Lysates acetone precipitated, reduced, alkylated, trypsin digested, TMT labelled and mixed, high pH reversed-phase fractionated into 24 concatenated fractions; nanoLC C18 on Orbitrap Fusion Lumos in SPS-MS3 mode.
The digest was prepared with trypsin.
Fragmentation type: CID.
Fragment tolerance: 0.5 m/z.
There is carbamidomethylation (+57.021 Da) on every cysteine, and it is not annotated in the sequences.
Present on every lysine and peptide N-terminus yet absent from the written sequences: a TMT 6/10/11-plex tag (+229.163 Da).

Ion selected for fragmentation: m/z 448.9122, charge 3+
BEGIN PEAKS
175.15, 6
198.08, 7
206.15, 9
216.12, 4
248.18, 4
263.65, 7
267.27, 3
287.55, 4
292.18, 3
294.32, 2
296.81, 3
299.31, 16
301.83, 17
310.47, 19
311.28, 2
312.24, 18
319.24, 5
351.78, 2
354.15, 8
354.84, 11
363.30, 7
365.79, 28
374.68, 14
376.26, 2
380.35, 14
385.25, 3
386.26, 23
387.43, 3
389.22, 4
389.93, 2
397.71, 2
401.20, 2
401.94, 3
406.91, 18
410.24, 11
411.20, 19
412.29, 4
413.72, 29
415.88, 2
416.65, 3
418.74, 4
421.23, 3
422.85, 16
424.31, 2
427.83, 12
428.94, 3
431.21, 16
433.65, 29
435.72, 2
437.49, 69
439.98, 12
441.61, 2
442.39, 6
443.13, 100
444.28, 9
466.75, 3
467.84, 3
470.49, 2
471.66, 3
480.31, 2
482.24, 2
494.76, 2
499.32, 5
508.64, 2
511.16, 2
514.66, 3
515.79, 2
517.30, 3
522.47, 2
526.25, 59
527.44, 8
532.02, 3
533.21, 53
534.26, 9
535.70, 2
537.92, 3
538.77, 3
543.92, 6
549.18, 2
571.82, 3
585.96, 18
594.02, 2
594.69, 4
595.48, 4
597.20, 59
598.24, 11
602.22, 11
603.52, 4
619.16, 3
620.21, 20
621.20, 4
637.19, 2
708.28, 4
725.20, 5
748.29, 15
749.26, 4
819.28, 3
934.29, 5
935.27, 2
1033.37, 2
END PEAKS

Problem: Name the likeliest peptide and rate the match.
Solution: GVFSQADVHR
ID confidence: 0.99

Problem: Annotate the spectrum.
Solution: 175.15: y1, 206.15: y3 2+, 299.31: y5 2+, 312.24: y2, 363.30: y6 2+, 365.79: b5-H2O 2+, 374.68: b5 2+, 386.26: b2, 387.43: b2 iso1, 406.91: y7 2+, 410.24: b6 2+, 411.20: y3, 412.29: y3 iso1, 443.13: p-H2O 3+, 526.25: y4, 527.44: y4 iso1, 533.21: b3, 534.26: b3 iso1, 585.96: b9 2+, 597.20: y5, 598.24: y5 iso1, 602.22: b4-H2O, 620.21: b4, 621.20: b4 iso1, 725.20: y6, 748.29: b5, 749.26: b5 iso1, 819.28: b6, 934.29: b7, 935.27: b7 iso1

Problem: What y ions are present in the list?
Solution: y1, y2, y3, y4, y5, y6 and y7.

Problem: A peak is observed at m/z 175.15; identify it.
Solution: Identity of m/z 175.15: y1 - the last residue (R), charge 1+.